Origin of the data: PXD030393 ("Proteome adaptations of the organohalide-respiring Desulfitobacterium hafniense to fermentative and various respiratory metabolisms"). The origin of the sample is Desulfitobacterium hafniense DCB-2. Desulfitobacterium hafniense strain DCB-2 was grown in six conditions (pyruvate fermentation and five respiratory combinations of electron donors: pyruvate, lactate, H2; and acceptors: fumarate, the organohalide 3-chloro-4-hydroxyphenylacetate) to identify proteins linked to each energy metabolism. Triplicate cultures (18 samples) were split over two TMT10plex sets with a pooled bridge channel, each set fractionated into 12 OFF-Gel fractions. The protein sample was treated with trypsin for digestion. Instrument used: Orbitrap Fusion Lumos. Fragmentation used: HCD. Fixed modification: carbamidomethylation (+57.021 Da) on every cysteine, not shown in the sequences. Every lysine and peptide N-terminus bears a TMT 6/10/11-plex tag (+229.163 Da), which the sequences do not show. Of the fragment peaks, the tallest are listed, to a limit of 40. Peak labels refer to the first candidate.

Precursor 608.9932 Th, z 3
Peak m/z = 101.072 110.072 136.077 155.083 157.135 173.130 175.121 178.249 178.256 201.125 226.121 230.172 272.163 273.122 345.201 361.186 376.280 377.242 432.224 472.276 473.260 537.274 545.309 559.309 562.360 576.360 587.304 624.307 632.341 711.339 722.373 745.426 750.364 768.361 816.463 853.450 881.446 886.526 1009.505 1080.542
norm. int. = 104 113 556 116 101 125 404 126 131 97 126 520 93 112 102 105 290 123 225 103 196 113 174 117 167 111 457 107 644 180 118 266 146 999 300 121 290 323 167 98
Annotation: 175.121: y1 +R, 361.186: y3 +AD, 432.224: y4 +A, 545.309: y5 +L, 632.341: y6 +S, 745.426: y7 +I, 816.463: y8 +A, 377.242: b1 +F, 537.274: b2 +C, 624.307: b3 +S, 711.339: b4 +S, 768.361: b5 +G, 881.446: b6 +L, 1009.505: b7 +Q, 1080.542: b8 +A, 273.122: y2-NH3, 853.450: a6, 173.130: int. IS-CO, 201.125: int. IS, 272.163: int. AIS, 101.072: immonium Q, 230.172: tag ion
Best hit: FCSSGLQAISLAADR (confidence 0.99)
Error: +9.6 ppm; Intensity explained: 61%; Bonds covered: 13 of 14; Protein match: Acetyl-CoA acetyltransferase (Dhaf_4531, B8FWN4); Location: 90-104; Observed mass: 1823.958 Da; Residues the ladder does not order: A13-D14